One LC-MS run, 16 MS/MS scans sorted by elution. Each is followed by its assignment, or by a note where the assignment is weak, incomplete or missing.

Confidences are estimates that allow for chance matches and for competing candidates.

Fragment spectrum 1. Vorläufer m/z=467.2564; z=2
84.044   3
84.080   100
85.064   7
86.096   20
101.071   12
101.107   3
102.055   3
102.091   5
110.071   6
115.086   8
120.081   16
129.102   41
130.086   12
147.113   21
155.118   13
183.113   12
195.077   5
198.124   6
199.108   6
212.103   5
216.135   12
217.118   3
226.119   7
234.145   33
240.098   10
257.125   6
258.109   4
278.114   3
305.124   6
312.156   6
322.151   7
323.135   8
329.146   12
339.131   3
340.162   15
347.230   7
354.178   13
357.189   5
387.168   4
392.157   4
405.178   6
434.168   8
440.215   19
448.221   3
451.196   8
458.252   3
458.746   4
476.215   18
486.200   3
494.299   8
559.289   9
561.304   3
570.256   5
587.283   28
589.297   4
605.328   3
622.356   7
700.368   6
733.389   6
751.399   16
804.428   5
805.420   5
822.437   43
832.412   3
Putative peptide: no confident match
Observed mass: 932.498 Da

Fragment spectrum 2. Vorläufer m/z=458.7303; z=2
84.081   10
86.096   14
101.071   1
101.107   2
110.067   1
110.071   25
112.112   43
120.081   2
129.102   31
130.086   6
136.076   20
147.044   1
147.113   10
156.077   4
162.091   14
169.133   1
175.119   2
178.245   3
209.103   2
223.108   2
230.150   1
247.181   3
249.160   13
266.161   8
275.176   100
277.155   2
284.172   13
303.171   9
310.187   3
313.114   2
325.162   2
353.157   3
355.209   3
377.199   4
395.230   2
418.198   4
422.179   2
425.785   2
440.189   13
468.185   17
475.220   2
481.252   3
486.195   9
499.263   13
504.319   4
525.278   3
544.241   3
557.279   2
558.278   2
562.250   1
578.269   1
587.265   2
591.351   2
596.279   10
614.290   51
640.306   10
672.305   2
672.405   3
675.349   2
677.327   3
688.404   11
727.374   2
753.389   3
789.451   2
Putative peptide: (+26.02)-YIDGSAHK
Posterior probability: 45%
Other possibilities: something else - 55%
Observed mass: 915.446 Da
What each peak is:
- y1+, 147.113
- y2+, 284.172
- y3+, 355.209
- y5+, 499.263
- y6+, 614.290
- y7+, 727.374
- b2+, 303.171
- b3+, 418.198
- b4+, 475.220
- b5+, 562.250
- y1-H2O+, 129.102
- y1-NH3+, 130.086
- y2-H2O+, 266.161
- y5-H2O+, 481.252
- y6-H2O+, 596.279
- b5-H2O+, 544.241
- a1+, 162.091
- a2+, 275.176
- int AH, 209.103
- int GSAH, 353.157
- immonium K-NH3, 84.081
- immonium L/I, 86.096
- immonium K, 101.107
- immonium H, 110.071
- immonium Y, 136.076

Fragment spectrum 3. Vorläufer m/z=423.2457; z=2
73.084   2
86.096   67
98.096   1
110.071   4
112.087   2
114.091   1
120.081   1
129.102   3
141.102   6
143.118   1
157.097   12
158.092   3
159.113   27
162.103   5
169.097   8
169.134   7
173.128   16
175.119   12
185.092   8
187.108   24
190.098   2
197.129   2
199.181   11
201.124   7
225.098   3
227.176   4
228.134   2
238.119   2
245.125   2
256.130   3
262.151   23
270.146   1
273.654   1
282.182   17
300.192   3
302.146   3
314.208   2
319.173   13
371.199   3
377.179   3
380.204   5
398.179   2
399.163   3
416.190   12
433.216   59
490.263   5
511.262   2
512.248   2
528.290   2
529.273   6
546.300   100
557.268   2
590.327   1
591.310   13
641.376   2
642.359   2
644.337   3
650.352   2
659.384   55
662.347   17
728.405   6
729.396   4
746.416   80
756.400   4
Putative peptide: VSILNGSR
Posterior probability: 99%
Other possibilities: n/a
Theoretical neutral mass: 844.4767 Da | Matched intensity: 81% | Bond coverage: 7 of 7 | Observed mass: 844.477 Da | Peptide ends: one end was not made by the enzyme | Order not fixed by the main ion series: none
What each peak is:
- y1+, 175.119
- y2+, 262.151
- y3+, 319.173
- y4+, 433.216
- y5+, 546.300
- y5++, 273.654
- y6+, 659.384
- y7+, 746.416
- b2+, 187.108
- b3+, 300.192
- y1-NH3+, 158.092
- y2-NH3+, 245.125
- y3-NH3+, 302.146
- y4-NH3+, 416.190
- y5-H2O+, 528.290
- y5-NH3+, 529.273
- y6-H2O+, 641.376
- y6-NH3+, 642.359
- y7-H2O+, 728.405
- y7-NH3+, 729.396
- b2-H2O+, 169.097
- b3-H2O+, 282.182
- a2+, 159.113
- int SI-CO, 173.128
- int IL-CO, 199.181
- int SI, 201.124
- int IL, 227.176
- int LN, 228.134
- int SIL, 314.208
- immonium L/I, 86.096
- immonium R-NH3, 112.087

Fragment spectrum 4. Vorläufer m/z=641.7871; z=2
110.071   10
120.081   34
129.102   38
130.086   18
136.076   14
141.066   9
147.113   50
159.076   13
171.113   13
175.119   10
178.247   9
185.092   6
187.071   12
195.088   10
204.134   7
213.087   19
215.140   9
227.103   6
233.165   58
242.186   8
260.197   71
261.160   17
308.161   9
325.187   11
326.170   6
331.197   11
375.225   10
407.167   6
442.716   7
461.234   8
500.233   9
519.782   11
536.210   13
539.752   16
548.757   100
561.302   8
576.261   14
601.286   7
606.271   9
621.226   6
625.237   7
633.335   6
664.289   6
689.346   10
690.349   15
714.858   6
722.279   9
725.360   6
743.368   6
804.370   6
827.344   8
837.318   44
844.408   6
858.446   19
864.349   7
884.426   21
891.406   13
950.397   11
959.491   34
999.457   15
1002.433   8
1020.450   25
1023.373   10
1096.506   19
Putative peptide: ADPDGHEWDLK
Posterior probability: 99%
Other possibilities: n/a
Theoretical neutral mass: 1281.5626 Da | Matched intensity: 51% | Bond coverage: 9 of 10 | Observed mass: 1281.560 Da | Peptide ends: one end was not made by the enzyme | Order not fixed by the main ion series: G5-H6
What each peak is:
- y1+, 147.113
- y2+, 260.197
- y3+, 375.225
- y4+, 561.302
- y5+, 690.349
- y7+, 884.426
- y7++, 442.716
- y8+, 999.457
- y8++, 500.233
- y9+, 1096.506
- y9++, 548.757
- y10++, 606.271
- b2+, 187.071
- b7+, 722.279
- b9+, 1023.373
- y1-H2O+, 129.102
- y1-NH3+, 130.086
- y2-H2O+, 242.186
- y9-H2O++, 539.752
- a2+, 159.076
- int DP-CO, 185.092
- int GH, 195.088
- int DP, 213.087
- int PDGH, 407.167
- int PDGHE, 536.210
- immonium H, 110.071

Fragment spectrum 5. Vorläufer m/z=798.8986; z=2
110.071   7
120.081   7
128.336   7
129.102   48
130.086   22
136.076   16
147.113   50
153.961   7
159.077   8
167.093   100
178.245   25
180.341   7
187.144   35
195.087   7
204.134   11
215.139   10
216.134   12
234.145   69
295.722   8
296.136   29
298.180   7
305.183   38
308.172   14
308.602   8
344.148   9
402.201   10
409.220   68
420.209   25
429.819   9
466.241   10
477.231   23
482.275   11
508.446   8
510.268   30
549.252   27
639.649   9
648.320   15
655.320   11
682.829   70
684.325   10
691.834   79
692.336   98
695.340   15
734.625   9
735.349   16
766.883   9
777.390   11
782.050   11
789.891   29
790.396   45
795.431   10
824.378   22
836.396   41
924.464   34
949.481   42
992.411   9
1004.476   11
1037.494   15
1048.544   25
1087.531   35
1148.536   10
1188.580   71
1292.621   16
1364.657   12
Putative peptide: TLH(+57.02)TYYLVEDASK
Posterior probability: 75%
Other possibilities: something else - 25%
Observed mass: 1595.783 Da
What each peak is:
- y1+, 147.113
- y2+, 234.145
- y3+, 305.183
- y4+, 420.209
- y5+, 549.252
- y6+, 648.320
- y8+, 924.464
- y9+, 1087.531
- y10+, 1188.580
- y11++, 691.834
- b2+, 215.139
- b3+, 409.220
- b4+, 510.268
- b6+, 836.396
- b7+, 949.481
- b8+, 1048.544
- b10+, 1292.621
- y1-H2O+, 129.102
- y1-NH3+, 130.086
- y2-H2O+, 216.134
- y4-H2O+, 402.201
- y11-H2O+, 1364.657
- y11-H2O++, 682.829
- b5-H2O+, 655.320
- b7-H2O++, 466.241
- a2+, 187.144
- a4+, 482.275
- p-H2O++, 789.891
- int AS, 159.077
- int H(+57.02)T, 296.136
- int LH(+57.02), 308.172
- int VED, 344.148
- immonium H, 110.071
- immonium Y, 136.076
- y11++ iso1, 692.336
- p-H2O++ iso1, 790.396

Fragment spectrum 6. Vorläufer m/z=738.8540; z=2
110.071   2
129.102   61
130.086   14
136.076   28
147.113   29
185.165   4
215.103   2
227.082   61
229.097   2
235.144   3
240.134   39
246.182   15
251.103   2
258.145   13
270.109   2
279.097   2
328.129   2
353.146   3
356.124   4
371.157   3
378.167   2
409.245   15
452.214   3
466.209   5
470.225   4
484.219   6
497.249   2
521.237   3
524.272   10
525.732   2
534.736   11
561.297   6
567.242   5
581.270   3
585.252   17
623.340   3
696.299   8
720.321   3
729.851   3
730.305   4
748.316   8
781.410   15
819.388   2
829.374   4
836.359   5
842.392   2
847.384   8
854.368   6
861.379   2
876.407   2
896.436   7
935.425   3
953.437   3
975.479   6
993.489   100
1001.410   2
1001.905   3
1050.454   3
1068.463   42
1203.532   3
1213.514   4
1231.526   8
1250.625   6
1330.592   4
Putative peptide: unknown
Observed mass: 1475.693 Da

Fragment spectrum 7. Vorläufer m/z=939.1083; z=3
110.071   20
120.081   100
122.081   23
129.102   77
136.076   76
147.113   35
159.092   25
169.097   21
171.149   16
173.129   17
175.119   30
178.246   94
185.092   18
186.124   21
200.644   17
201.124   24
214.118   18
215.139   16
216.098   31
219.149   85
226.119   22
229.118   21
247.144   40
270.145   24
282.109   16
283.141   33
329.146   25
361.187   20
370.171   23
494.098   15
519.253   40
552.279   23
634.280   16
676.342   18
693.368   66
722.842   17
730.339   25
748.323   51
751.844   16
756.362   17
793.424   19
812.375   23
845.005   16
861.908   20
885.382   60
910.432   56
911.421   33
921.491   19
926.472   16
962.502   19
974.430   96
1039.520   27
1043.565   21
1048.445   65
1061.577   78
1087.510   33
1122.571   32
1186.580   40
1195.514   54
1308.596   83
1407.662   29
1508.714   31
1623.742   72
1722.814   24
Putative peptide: FVNTTEADVDVN(+0.98)TVLFYHNDSEQR via the M+1 peak
Posterior probability: 85%
Other possibilities: something else - 15%
Theoretical neutral mass: 2813.2780 Da | Matched intensity: 46% | Bond coverage: 14 of 23 | Source protein: T9SS C-terminal target domain-containing protein (CUB97_06190, A0A2M8M9F7) | Position in protein: 827-850 | Observed mass: 2814.303 Da (M+1 peak) | Order not fixed by the main ion series: F1-V2, T4-D10, S21-Q23
What each peak is:
- y1+, 175.119
- y4+, 519.253
- y5+, 634.280
- y6+, 748.323
- y7+, 885.382
- y8+, 1048.445
- y9+, 1195.514
- y10+, 1308.596
- y11+, 1407.662
- y12+, 1508.714
- y13+, 1623.742
- y13++, 812.375
- y14+, 1722.814
- y14++, 861.908
- b2+, 247.144
- b3+, 361.187
- a2+, 219.149
- int TV-CO, 173.129
- int VN-CO, 186.124
- int TV, 201.124
- int VN, 214.118
- int NT, 216.098
- immonium H, 110.071
- immonium F, 120.081
- immonium Y, 136.076

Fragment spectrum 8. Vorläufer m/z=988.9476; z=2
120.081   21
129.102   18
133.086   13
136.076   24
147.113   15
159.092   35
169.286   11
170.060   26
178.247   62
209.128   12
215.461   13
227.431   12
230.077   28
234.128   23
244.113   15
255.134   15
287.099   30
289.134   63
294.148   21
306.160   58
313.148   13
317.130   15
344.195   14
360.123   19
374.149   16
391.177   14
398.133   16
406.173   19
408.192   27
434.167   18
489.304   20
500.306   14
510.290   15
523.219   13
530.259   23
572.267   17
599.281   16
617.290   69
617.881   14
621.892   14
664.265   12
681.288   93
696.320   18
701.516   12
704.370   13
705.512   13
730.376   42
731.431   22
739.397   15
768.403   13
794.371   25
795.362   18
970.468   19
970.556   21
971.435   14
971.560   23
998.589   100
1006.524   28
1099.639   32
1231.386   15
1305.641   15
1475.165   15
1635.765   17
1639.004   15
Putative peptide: WFGTN(+0.98)GNGAYLISADNM(+15.99)K via the M+1 peak
Posterior probability: 50%
Other possibilities: WFGTNGN(+0.98)GAYLISADNM(+15.99)K via the M+1 peak - 30%; something else - 20%
Observed mass: 1975.881 Da (M+1 peak)
What each peak is (top candidate):
- y1+, 147.113
- y2+, 294.148
- y3+, 408.192
- y4+, 523.219
- y6+, 681.288
- y7+, 794.371
- b3+, 391.177
- y1-H2O+, 129.102
- y3-CH4SO+, 344.195
- y5-CH4SO+, 530.259
- y6-CH4SO+, 617.290
- y7-CH4SO+, 730.376
- y9-CH4SO+, 1006.524
- y13-CH4SO+, 1305.641
- a2+, 306.160
- int N(+0.98)GN, 287.099
- int NGAY, 406.173
- immonium F, 120.081
- immonium Y, 136.076
- immonium W, 159.092

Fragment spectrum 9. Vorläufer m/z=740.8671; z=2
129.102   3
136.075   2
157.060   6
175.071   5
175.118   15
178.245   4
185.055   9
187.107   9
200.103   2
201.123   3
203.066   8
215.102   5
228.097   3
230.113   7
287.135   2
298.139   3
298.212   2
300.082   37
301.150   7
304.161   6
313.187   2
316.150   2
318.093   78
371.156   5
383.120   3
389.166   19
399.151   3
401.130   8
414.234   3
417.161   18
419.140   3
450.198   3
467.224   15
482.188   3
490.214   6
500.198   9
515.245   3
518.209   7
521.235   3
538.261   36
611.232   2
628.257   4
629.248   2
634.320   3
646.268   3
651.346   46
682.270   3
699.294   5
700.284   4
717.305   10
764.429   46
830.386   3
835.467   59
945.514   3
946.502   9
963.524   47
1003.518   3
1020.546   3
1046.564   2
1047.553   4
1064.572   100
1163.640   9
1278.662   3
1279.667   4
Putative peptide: N(+0.98)SDVTQAIIAYER
Posterior probability: 99%
Other possibilities: n/a
Theoretical neutral mass: 1479.7205 Da | Matched intensity: 93% | Bond coverage: 11 of 12 | Observed mass: 1479.720 Da | Order not fixed by the main ion series: N1-S2
What each peak is:
- y1+, 175.118
- y2+, 304.161
- y3+, 467.224
- y4+, 538.261
- y5+, 651.346
- y6+, 764.429
- y7+, 835.467
- y8+, 963.524
- y9+, 1064.572
- y10+, 1163.640
- y11+, 1278.662
- b2+, 203.066
- b3+, 318.093
- b4+, 417.161
- b5+, 518.209
- b6+, 646.268
- b7+, 717.305
- b8+, 830.386
- y2-NH3+, 287.135
- y3-NH3+, 450.198
- y4-NH3+, 521.235
- y5-NH3+, 634.320
- y8-H2O+, 945.514
- y8-NH3+, 946.502
- y9-H2O+, 1046.564
- y9-NH3+, 1047.553
- b2-H2O+, 185.055
- b3-H2O+, 300.082
- b4-H2O+, 399.151
- b5-H2O+, 500.198
- b6-H2O+, 628.257
- b7-H2O+, 699.294
- b7-NH3+, 700.284
- a2+, 175.071
- a4+, 389.166
- a5+, 490.214
- int DV-CO, 187.107
- int QA, 200.103
- int VT, 201.123
- int DV, 215.102
- int TQ, 230.113
- int DVT-H2O, 298.139
- int AII, 298.212
- int TQA, 301.150
- int QAI, 313.187
- int DVT, 316.150
- int TQAI, 414.234
- immonium Y, 136.075
- y11+ iso1, 1279.667

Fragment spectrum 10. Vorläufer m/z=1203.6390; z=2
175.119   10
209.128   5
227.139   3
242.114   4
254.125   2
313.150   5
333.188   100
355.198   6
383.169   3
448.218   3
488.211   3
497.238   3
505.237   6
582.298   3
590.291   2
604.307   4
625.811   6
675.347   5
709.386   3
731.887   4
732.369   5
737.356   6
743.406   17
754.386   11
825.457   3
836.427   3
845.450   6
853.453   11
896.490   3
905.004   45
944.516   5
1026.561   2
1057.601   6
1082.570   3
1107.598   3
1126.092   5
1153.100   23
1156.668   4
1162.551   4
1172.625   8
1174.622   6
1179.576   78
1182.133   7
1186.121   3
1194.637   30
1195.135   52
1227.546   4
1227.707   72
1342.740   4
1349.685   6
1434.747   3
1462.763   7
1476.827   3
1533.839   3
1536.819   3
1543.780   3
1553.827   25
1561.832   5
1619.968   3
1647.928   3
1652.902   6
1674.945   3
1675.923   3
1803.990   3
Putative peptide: (+27.99)-LAQAGDRVPNDAIIVLQVGDGTR
Posterior probability: 30%
Other possibilities: something else - 70%
Observed mass: 2405.263 Da
What each peak is:
- y1+, 175.119
- y3+, 333.188
- y4+, 448.218
- y5+, 505.237
- y6+, 604.307
- y7+, 732.369
- y8+, 845.450
- y9+, 944.516
- y10+, 1057.601
- b13+, 1349.685
- b13++, 675.347
- b14+, 1462.763
- b14++, 731.887
- b15+, 1561.832
- y5-NH3+, 488.211
- y16-NH3++, 825.457
- a15+, 1533.839
- p-H2O++, 1194.637
- p-NH3++, 1195.135

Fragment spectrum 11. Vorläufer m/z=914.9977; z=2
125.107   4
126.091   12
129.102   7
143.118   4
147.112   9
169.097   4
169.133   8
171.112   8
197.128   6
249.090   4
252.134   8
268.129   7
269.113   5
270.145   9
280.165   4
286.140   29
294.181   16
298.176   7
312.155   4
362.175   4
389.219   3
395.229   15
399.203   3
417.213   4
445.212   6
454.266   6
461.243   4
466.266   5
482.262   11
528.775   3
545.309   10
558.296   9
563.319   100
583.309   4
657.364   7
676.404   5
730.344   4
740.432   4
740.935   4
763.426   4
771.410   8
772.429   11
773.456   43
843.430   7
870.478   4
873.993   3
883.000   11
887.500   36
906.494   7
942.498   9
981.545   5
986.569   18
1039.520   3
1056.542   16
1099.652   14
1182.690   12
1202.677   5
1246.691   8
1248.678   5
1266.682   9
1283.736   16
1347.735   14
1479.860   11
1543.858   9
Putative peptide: (+42.01)-KDPVTM(+15.99)LVNPLPATFK
Posterior probability: 90%
Other possibilities: n/a
Theoretical neutral mass: 1827.9805 Da | Matched intensity: 94% | Bond coverage: 14 of 15 | Observed mass: 1827.981 Da | Order not fixed by the main ion series: P3-V4
What each peak is:
- y1+, 147.112
- y2+, 294.181
- y3+, 395.229
- y4+, 466.266
- y5+, 563.319
- y6+, 676.404
- y7+, 773.456
- y8+, 887.500
- y9+, 986.569
- y10+, 1099.652
- y11+, 1246.691
- y12+, 1347.735
- y14+, 1543.858
- y14++, 772.429
- b1+, 171.112
- b2+, 286.140
- b4+, 482.262
- b5+, 583.309
- b6+, 730.344
- b7+, 843.430
- b8+, 942.498
- b9+, 1056.542
- b9++, 528.775
- b11+, 1266.682
- y1-H2O+, 129.102
- y5-H2O+, 545.309
- y8-NH3+, 870.478
- y11-CH4SO+, 1182.690
- y12-CH4SO+, 1283.736
- y14-CH4SO+, 1479.860
- y14-CH4SO++, 740.432
- y14-H2O++, 763.426
- b2-H2O+, 268.129
- b2-NH3+, 269.113
- b9-NH3+, 1039.520
- b11-CH4SO+, 1202.677
- b11-H2O+, 1248.678
- a1+, 143.118
- a4+, 454.266
- p-CH4SO++, 883.000
- p-NH3++, 906.494
- int PA, 169.097
- int PV-CO, 169.133
- int PV, 197.128
- int TM(+15.99), 249.090
- int PAT-H2O, 252.134
- int PAT, 270.145
- int PVT-H2O, 280.165
- int PVT, 298.176
- int DPV, 312.155
- int TM(+15.99)L, 362.175
- int PATF, 417.213
- int PVTM(+15.99), 445.212
- int VTM(+15.99)L, 461.243
- int PVTM(+15.99)L, 558.296
- int PVTM(+15.99)LV, 657.364
- y14-CH4SO++ iso1, 740.935

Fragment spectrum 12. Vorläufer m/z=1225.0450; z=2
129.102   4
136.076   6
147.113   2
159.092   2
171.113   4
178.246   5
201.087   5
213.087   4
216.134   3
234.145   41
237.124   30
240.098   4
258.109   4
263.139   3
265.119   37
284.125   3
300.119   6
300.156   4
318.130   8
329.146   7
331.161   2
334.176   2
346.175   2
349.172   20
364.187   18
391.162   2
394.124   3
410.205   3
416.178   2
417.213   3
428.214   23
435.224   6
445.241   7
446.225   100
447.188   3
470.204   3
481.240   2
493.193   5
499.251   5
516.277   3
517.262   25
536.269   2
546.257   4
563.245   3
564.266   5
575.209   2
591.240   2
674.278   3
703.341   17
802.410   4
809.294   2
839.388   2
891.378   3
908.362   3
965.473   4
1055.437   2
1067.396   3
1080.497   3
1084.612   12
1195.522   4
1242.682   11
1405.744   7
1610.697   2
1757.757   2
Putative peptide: TYVAEQFDSNVDDYVWAPN(+0.98)SK
Posterior probability: 99%
Other possibilities: n/a
Theoretical neutral mass: 2448.0758 Da | Matched intensity: 84% | Bond coverage: 16 of 20 | Observed mass: 2448.075 Da | Order not fixed by the main ion series: T1-Y2, D8-V11
What each peak is:
- y1+, 147.113
- y2+, 234.145
- y3+, 349.172
- y4+, 446.225
- y5+, 517.262
- y6+, 703.341
- y7+, 802.410
- y8+, 965.473
- y9+, 1080.497
- y10+, 1195.522
- y14+, 1610.697
- y15+, 1757.757
- b2+, 265.119
- b3+, 364.187
- b4+, 435.224
- b5+, 564.266
- b7+, 839.388
- y1-H2O+, 129.102
- y2-H2O+, 216.134
- y3-H2O+, 331.161
- y4-H2O+, 428.214
- y5-H2O+, 499.251
- b3-H2O+, 346.175
- b4-H2O+, 417.213
- b5-H2O+, 546.257
- a2+, 237.124
- a5+, 536.269
- int VA, 171.113
- int AE, 201.087
- int PN(+0.98), 213.087
- int EQ-H2O, 240.098
- int EQ, 258.109
- int YV, 263.139
- int APN(+0.98), 284.125
- int PN(+0.98)S, 300.119
- int VAE, 300.156
- int AEQ, 329.146
- int YVA, 334.176
- int QFD, 391.162
- int DDY, 394.124
- int DSNV, 416.178
- int WAPN(+0.98), 470.204
- int VDDY, 493.193
- immonium Y, 136.076
- immonium W, 159.092

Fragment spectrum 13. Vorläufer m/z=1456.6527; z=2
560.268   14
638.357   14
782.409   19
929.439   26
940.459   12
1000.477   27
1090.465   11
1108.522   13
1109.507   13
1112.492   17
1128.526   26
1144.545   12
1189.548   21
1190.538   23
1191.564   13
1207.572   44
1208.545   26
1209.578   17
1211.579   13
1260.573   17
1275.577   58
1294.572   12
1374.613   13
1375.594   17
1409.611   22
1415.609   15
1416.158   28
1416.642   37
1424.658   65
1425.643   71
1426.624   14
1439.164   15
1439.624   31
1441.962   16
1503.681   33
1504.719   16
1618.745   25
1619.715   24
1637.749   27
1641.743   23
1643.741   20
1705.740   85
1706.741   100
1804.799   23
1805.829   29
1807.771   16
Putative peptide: GM(+15.99)ELIASENFVSDEVMQAM(+31.99)GSYLTNK
Posterior probability: 35%
Other possibilities: something else - 65%
Observed mass: 2911.291 Da
What each peak is:
- y5+, 638.357
- y7+, 782.409
- y10+, 1144.545
- y11+, 1275.577
- y12+, 1374.613
- y13+, 1503.681
- y15+, 1705.740
- y16+, 1804.799
- b5+, 560.268
- b11+, 1207.572
- b13+, 1409.611
- b15+, 1637.749
- b11-H2O+, 1189.548
- b11-NH3+, 1190.538
- b15-H2O+, 1619.715
- p-CH4SO++, 1424.658
- y15+ iso1, 1706.741

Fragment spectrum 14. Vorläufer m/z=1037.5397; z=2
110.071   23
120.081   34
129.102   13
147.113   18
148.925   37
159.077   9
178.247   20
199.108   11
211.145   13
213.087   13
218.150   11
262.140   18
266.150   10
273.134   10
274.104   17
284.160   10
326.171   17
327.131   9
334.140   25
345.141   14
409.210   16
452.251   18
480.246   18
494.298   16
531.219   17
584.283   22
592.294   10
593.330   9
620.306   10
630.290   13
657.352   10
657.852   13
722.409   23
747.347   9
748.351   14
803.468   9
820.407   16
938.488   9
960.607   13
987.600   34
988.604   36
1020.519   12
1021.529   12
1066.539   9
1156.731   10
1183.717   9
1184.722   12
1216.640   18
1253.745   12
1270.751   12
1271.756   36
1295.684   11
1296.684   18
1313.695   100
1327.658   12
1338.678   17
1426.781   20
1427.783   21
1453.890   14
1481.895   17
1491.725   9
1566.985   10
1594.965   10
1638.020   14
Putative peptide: SADAFGVLPPVSILDSEQTK
Posterior probability: 99%
Other possibilities: n/a
Theoretical neutral mass: 2073.0630 Da | Matched intensity: 41% | Bond coverage: 10 of 19 | Source protein: Phosphoenolpyruvate carboxykinase (ATP) (pckA, A0A2D3L7E1) | Position in protein: 358-377 | Observed mass: 2073.065 Da | Peptide ends: one end was not made by the enzyme | Order not fixed by the main ion series: S1-A2, F5-V7, P10-V11, S12-I13, L14-D15, S16-T19
What each peak is:
- y1+, 147.113
- y5+, 592.294
- y7+, 820.407
- y9+, 1020.519
- y11+, 1216.640
- y12+, 1313.695
- y12++, 657.352
- y13+, 1426.781
- b2+, 159.077
- b3+, 274.104
- b4+, 345.141
- y1-H2O+, 129.102
- y12-H2O+, 1295.684
- b4-H2O+, 327.131
- b6-H2O+, 531.219
- b7-H2O+, 630.290
- int PVS-H2O, 266.150
- int PVS, 284.160
- int DAF, 334.140
- int PPVSI, 494.298
- immonium F, 120.081
- y12++ iso1, 657.852
- y9+ iso1, 1021.529
- y13+ iso1, 1427.783

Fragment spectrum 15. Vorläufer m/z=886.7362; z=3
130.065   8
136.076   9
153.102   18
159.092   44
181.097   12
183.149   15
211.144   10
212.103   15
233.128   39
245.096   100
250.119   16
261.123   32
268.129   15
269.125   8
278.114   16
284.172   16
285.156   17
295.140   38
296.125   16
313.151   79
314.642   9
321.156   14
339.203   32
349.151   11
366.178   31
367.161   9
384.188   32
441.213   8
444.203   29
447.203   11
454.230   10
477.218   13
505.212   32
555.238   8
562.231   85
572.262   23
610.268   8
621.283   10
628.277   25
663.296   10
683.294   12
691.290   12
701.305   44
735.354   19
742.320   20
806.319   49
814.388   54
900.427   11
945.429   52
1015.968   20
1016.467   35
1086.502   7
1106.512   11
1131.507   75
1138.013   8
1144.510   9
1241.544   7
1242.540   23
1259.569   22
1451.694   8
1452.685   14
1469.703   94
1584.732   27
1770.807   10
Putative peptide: (+26.02)-QGTAPM(+15.99)PYWDPLQWMIEQC(+57.02)HK
Posterior probability: 85%
Other possibilities: something else - 15%
Theoretical neutral mass: 2657.1865 Da | Matched intensity: 86% | Bond coverage: 15 of 20 | Observed mass: 2657.187 Da | Order not fixed by the main ion series: Q1-G2, P5-M6, P7-Y8, P11-L12, H20-K21
What each peak is:
- y2+, 284.172
- y3+, 444.203
- y4+, 572.262
- y5+, 701.305
- y6+, 814.388
- y7+, 945.429
- y8+, 1131.507
- y9+, 1259.569
- y11+, 1469.703
- y11++, 735.354
- y12+, 1584.732
- y13+, 1770.807
- y15++, 1015.968
- y17++, 1138.013
- b2+, 212.103
- b3+, 313.151
- b4+, 384.188
- b6+, 628.277
- y4-NH3+, 555.238
- y5-H2O+, 683.294
- y9-NH3+, 1242.540
- y9-H2O++, 621.283
- y11-H2O+, 1451.694
- y11-NH3+, 1452.685
- b3-H2O+, 295.140
- b3-NH3+, 296.125
- b4-H2O+, 366.178
- b4-NH3+, 367.161
- b6-H2O+, 610.268
- a3+, 285.156
- int PL-CO, 183.149
- int PL, 211.144
- int PY-CO, 233.128
- int PM(+15.99), 245.096
- int PY, 261.123
- int PLQ, 339.203
- int PYW, 447.203
- int DPLQ, 454.230
- int PM(+15.99)PY, 505.212
- int PYWD, 562.231
- int PM(+15.99)PYW, 691.290
- int PM(+15.99)PYWD, 806.319
- immonium Y, 136.076
- immonium W, 159.092
- y15++ iso1, 1016.467

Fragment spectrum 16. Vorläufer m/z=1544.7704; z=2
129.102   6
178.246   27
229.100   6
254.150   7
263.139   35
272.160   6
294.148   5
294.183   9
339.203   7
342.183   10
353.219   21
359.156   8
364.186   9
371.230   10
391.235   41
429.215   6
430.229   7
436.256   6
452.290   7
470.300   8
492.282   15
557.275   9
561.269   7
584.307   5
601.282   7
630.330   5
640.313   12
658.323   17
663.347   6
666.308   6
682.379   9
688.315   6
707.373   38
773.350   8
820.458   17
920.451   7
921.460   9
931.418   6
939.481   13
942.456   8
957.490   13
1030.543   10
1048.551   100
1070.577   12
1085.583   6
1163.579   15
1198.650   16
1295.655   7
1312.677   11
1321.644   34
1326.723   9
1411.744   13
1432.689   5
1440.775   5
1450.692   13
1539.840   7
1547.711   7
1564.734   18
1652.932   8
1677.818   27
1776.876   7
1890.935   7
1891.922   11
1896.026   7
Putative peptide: unassigned
Observed mass: 3087.526 Da

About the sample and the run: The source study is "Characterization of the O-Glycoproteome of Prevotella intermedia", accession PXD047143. The sample derives from Prevotella intermedia ATCC 25611 = DSM 20706. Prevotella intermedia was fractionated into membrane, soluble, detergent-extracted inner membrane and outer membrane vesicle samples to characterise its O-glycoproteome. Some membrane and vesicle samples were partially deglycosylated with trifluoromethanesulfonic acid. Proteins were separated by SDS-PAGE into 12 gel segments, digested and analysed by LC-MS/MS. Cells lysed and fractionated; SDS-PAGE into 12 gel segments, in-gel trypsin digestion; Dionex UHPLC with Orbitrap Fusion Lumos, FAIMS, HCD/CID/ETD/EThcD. Recorded for this sample: strain: ATCC 25611. Protein cleavage by trypsin. These spectra were measured on Orbitrap Fusion Lumos.